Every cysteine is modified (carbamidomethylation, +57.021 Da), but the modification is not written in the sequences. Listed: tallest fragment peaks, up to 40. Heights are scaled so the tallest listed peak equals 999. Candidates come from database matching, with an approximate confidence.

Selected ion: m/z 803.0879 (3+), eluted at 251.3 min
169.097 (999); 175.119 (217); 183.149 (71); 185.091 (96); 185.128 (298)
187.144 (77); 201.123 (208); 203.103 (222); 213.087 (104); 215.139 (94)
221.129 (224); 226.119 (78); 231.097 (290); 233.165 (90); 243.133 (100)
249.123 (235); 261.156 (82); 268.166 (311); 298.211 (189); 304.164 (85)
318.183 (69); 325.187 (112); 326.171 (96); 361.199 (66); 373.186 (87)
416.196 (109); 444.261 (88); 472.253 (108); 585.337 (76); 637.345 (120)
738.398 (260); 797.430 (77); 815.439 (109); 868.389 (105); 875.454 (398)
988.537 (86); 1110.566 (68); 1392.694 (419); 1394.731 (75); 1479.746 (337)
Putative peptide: PAVGFLETISPGYSIHTYLWR
Confidence in the match: 99%
Lower-ranked matches: none in contention
Molecular formula: C115H167N27O30; Theoretical neutral mass: 2406.2372 Da; Bond coverage: 14 of 20; Source protein: Lysosomal acid glucosylceramidase (GBA1, P04062); Protein positions: 514-534; Species: Homo sapiens; Neutral mass: 2406.242 Da; Order not shown by the fragments: P1-A2, E7-T8, P11-S14, Y18-L19
Peak annotations: b2 169.097 | y1 175.119 | internal-SP 185.091 | internal-TI-28 187.144 | internal-IS 201.123 | internal-ET-28 203.103 | internal-ET-18 213.087 | internal-TI 215.139 | internal-ET 231.097 | internal-LE 243.133 | b3 268.166 | internal-VGF 304.164 | internal-GFL 318.183 | b4 325.187 | y2 361.199 | a5 444.261 | b5 472.253 | b6 585.337 | y4 637.345 | y5 738.398 | b8-18 797.430 | b8 815.439 | y6 875.454 | y7 988.537 | y11 1392.694 | y12 1479.746

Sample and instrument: The sample was taken from Homo sapiens. Sample conditions: material: eutopic endometrial stromal cells; clinical group: control (no endometriosis); method: SILAC spike-in standard, Q Exactive LC-MS/MS. Ion dissociation was performed by HCD.